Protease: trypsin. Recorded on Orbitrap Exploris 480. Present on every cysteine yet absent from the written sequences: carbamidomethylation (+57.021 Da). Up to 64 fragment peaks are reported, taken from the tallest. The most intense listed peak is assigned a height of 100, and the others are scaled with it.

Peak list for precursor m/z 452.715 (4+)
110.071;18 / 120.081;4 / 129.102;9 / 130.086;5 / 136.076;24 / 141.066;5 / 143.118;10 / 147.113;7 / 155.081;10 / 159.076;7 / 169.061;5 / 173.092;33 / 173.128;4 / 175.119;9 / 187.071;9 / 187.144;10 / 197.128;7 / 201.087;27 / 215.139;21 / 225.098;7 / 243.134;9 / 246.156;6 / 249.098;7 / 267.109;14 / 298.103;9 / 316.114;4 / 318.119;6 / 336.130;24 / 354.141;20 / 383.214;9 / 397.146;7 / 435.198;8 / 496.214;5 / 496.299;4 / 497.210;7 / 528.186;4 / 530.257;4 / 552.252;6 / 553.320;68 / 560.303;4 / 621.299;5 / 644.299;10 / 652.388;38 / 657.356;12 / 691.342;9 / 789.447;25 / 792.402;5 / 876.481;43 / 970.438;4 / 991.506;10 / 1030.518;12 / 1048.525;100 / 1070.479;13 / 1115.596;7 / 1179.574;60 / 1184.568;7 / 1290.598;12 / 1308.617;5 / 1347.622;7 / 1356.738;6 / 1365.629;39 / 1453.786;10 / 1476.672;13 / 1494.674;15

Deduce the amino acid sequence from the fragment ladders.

The precursor at m/z 452.715, charge 4+, has a neutral mass of 1806.831 Da.

y ladder, starting at 19.018 for water plus a proton, read from the C-terminus:
y1 175.119: +156.101 = R
y2 246.156: +71.037 = A
y3 383.214: +137.058 = H
y4 496.299: +113.085 = L/I
y5 553.320: +57.021 = G
y6 652.388: +99.068 = V
y7 789.447: +137.059 = H
y8 876.481: +87.034 = S
y9 991.506: +115.025 = D
y10 1048.525: +57.019 = G
y11 1179.574: +131.049 = M
y12 1308.617: +129.043 = E
y13 1365.629: +57.012 = G
y14 1494.674: +129.045 = E
From the final y ion to the full peptide (MH+): 313.16 = a stretch of undetermined residues

That gives (313.16 Da)EGEMGDSHVGLHAR; these steps do not settle the rest. Each L may be isoleucine.

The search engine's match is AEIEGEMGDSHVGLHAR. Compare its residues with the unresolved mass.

313.16 = AEI (calculated 313.164)
Peptide mass: 1806.832 Da (calculated).

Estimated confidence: 0.99
Fragment annotation:
110.071 → imm. H
159.076 → internal EG-CO
169.061 → internal EG-H2O
173.092 → a2
175.119 → y1
187.071 → internal EG
201.087 → b2
215.139 → internal EI-CO
225.098 → internal SH
243.134 → internal EI
246.156 → y2
298.103 → internal EGE-H2O
316.114 → internal EGE
383.214 → y3
397.146 → internal GDSH
496.299 → y4
553.320 → y5
652.388 → y6
789.447 → y7
876.481 → y8
991.506 → y9
1030.518 → y10-H2O
1048.525 → y10
1179.574 → y11
1290.598 → y12-H2O
1308.617 → y12
1347.622 → y13-H2O
1365.629 → y13
1476.672 → y14-H2O
1494.674 → y14